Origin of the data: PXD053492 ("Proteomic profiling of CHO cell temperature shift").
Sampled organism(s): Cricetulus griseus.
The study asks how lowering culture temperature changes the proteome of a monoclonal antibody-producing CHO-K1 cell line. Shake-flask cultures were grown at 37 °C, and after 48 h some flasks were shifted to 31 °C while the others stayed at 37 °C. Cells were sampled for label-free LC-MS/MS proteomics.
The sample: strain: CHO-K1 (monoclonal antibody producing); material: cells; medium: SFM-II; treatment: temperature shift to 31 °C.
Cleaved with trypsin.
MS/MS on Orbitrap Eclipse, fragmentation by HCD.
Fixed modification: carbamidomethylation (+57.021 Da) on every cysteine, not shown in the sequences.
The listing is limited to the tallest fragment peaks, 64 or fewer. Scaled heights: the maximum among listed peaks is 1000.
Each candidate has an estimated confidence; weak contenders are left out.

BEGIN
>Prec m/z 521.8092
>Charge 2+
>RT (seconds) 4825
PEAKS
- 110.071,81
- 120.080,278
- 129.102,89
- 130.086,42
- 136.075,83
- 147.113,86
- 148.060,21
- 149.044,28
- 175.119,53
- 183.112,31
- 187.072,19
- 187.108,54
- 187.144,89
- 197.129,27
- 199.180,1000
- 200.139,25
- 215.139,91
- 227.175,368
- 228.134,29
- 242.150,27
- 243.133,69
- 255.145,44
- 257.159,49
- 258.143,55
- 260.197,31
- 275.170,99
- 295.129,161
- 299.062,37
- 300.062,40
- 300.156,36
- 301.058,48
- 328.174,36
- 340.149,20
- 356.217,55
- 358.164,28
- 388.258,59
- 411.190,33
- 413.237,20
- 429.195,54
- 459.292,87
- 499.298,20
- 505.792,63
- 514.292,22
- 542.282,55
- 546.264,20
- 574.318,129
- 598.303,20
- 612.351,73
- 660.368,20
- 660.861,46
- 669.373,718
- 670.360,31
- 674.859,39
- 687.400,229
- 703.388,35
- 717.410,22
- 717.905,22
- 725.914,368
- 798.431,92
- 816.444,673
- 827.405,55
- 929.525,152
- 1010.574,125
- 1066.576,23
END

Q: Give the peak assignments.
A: y1 +K (147.113) | y2 +Q (275.170) | y3 +L (388.258) | y4 +A (459.292) | y5 +D (574.318) | y6 +L (687.400) | y7 +E (816.444) | y8 +L (929.525) | b2 +LL (227.175) | b3 +E (356.217) | y1-H2O (129.102) | y1-NH3 (130.086) | y2-H2O (257.159) | y2-NH3 (258.143) | y7-H2O (798.431) | a2 (199.180) | internal-DA (187.072) | internal-LE-CO (215.139) | internal-LQ (242.150) | internal-LE (243.133) | internal-LDA (300.156) | internal-LDAL (413.237) | internal-ELDA (429.195)

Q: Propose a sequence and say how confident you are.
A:
1. LLELDALQK: 99%

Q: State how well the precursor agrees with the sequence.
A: The computed m/z is 521.8108; the error is therefore -3.0 ppm.

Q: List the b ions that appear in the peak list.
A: b2 and b3.

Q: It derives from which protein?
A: CAP-Gly domain-containing linker protein 1 isoform X1 (Clip1, A0A9J7GTR7), residues 772 to 780; it is shared, with other genes numbering 2.